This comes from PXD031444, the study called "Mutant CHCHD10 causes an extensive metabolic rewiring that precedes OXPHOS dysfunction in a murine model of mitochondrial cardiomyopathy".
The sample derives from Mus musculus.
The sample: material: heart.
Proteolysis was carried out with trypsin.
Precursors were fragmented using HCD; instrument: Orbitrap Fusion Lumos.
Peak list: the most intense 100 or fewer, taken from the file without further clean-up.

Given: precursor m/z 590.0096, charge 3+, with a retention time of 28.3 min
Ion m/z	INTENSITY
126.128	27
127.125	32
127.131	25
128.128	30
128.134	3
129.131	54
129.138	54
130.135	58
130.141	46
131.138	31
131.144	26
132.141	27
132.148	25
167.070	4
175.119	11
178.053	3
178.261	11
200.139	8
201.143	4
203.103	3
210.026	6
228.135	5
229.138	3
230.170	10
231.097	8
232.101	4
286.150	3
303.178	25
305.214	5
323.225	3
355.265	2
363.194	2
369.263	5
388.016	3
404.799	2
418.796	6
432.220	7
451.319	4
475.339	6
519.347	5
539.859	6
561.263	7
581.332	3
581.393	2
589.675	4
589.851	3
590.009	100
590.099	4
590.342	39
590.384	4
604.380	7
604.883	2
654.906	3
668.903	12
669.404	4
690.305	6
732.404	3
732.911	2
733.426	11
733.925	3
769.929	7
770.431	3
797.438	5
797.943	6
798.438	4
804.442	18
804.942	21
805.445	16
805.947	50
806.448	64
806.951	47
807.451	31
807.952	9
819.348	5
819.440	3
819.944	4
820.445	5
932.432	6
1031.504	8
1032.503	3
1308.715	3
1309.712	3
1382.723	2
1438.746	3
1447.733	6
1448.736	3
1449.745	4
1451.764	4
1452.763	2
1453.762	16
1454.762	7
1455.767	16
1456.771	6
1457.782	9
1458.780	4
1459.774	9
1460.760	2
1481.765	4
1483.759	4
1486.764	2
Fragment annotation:
126.128: reporter
127.125: reporter
127.131: reporter
128.128: reporter
128.134: reporter
129.131: reporter
129.138: reporter
130.135: reporter
130.141: reporter
131.138: reporter
131.144: reporter
132.141: reporter
132.148: reporter
175.119: y1
286.150: y2-NH3
303.178: y2
305.214: tag ion
369.263: b1++
418.796: b2++
432.220: y3
475.339: b3++
539.859: b4++
561.263: y4
590.009: precursor+++
590.342: precursor+++ iso1
604.380: b5++
604.883: b5++ iso1
668.903: b6++
669.404: b6++ iso1
690.305: y5
733.426: b7++
733.925: b7++ iso1
819.348: y6
932.432: y7
1031.504: y8
1032.503: y8 iso1
Proposed sequence: [TMTpro]-K[TMTpro]VLEEEEQR, 99%
Mods: a TMTpro tag on the N-terminus and a TMTpro tag on K1
Chemical formula: C64[13C]14H132N16[15N]4O25
Organism: Mus musculus
Observed mass: 1767.007 Da